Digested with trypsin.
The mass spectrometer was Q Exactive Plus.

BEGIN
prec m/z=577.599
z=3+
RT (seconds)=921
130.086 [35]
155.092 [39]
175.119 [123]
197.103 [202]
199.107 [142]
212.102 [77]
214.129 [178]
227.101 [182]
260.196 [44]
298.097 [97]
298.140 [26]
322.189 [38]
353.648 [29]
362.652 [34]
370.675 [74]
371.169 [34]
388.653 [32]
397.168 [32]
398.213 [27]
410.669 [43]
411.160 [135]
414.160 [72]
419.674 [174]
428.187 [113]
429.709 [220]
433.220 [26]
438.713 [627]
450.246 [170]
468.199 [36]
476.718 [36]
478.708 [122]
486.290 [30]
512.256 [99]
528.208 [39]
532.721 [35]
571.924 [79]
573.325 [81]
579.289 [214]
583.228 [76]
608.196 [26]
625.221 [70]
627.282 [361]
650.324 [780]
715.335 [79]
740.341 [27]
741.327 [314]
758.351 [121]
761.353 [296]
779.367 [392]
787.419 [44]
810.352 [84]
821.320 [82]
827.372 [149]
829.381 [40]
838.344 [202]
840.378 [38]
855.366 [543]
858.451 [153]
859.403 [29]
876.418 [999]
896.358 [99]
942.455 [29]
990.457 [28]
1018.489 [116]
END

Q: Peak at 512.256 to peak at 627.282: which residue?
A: The residue matching the gap of 115.026 is aspartate (D), residue mass 115.027.

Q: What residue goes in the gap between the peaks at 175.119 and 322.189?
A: The gap equals 147.070 and corresponds to phenylalanine (F), which has a residue mass of 147.068.

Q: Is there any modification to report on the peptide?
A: Negative.

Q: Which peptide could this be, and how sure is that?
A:
#1 GRPSNDNNPEAEQFR: 0.99

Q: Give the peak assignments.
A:
- 175.12: y1
- 197.10: b2-NH3
- 199.11: internal PE-CO
- 212.10: internal NP
- 214.13: b2
- 227.10: internal PE
- 298.14: internal PEA
- 322.19: y2
- 362.65: b7-NH3^2
- 371.17: b7^2
- 398.21: b4
- 414.16: internal PSND
- 419.67: b8-NH3^2
- 428.19: b8^2
- 429.71: y7-H2O^2
- 433.22: y3-NH3
- 438.71: y7^2
- 450.25: y3
- 468.20: b9-NH3^2
- 476.72: b9^2
- 512.26: b5
- 528.21: internal PSNDN
- 532.72: b10-NH3^2
- 571.92: precursor-NH3^3
- 579.29: y4
- 627.28: b6
- 650.32: y5
- 741.33: b7
- 761.35: y6-H2O
- 779.37: y6
- 827.37: a8
- 838.34: b8-NH3
- 855.37: b8
- 859.40: y7-NH3
- 876.42: y7
- 990.46: y8

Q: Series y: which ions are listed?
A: y1, y2, y3, y4, y5, y6, y7 and y8.

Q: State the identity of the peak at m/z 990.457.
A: Peak m/z 990.457 -> y8: the last 8 residues (NPEAEQFR), charge 1+.

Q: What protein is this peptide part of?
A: RRM domain-containing protein (NEZAVI_LOCUS1742, A0A9P0GY82), residues 2 to 16.

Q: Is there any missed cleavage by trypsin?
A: Missed cleavages: none.